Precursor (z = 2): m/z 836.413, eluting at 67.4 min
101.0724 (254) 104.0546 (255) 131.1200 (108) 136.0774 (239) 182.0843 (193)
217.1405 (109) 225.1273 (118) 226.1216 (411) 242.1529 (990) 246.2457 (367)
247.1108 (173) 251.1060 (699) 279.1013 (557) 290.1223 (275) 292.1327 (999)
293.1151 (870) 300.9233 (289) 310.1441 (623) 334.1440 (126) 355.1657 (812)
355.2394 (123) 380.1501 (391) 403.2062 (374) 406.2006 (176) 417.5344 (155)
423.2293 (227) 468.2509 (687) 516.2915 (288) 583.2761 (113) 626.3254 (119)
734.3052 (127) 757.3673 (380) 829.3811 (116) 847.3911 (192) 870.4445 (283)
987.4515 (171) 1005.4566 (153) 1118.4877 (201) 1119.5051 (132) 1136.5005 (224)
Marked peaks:
| m/z | ion |
|---|---|
| 182.0843 | y1 |
| 310.1441 | y2 |
| 423.2293 | y3 |
| 279.1013 | b2 |
| 380.1501 | b3 |
| 734.3052 | b6 |
| 847.3911 | b7 |
| 1005.4566 | b9 |
| 1136.5005 | b10 |
| 292.1327 | y2-H2O |
| 293.1151 | y2-NH3 |
| 406.2006 | y3-NH3 |
| 829.3811 | b7-H2O |
| 987.4515 | b9-H2O |
| 1118.4877 | b10-H2O |
| 251.1060 | a2 |
| 226.1216 | internal-PQ |
| 242.1529 | internal-LQ |
| 290.1223 | internal-SAM |
| 355.1657 | internal-PQE |
| 355.2394 | internal-ILQ |
| 403.2062 | internal-ISAM |
| 468.2509 | internal-PQEI |
| 626.3254 | internal-PQEISA |
| 101.0724 | imm Q |
| 104.0546 | imm M |
| 136.0774 | imm Y |
Peptide candidates:
#1 DYTPQEISAMILQY (firm)
Monoisotopic mass: 1670.7862 Da | Bond coverage: 9 of 13 | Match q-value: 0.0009 | Measured neutral mass: 1670.811 Da | Stretches of unproven order: D1-Y2, P4-E6, S8-A9

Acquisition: Cleaved with trypsin. Tandem mass spectra were obtained on Q Exactive HF-X by means of HCD fragmentation.